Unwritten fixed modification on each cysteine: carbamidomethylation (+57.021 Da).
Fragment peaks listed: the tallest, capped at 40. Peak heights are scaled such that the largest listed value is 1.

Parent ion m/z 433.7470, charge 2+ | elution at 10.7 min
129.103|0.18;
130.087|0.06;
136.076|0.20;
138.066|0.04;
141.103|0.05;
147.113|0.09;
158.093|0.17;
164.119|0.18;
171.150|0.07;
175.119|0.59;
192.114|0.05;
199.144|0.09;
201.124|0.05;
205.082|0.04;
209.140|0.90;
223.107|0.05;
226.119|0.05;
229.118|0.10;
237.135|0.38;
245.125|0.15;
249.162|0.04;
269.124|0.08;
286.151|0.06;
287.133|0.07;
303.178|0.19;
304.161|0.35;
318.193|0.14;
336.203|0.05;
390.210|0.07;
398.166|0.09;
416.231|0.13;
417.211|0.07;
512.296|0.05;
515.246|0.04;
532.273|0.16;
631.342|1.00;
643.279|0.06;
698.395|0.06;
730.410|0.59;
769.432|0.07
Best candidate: PASVHVTR
Match confidence: 75%
Competing matches: -
Assignments:
- 175.119: y1
- 512.296: y4
- 698.395: y6
- 769.432: y7
- 158.093: y1-NH3
- 141.103: a2

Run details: Organism of origin: Moorella thermoacetica ATCC 39073. Sample conditions: strain: ATCC 39073. The peptides come from proteins digested with trypsin. The measurements used Orbitrap Fusion Lumos as the mass spectrometer and HCD for fragmentation.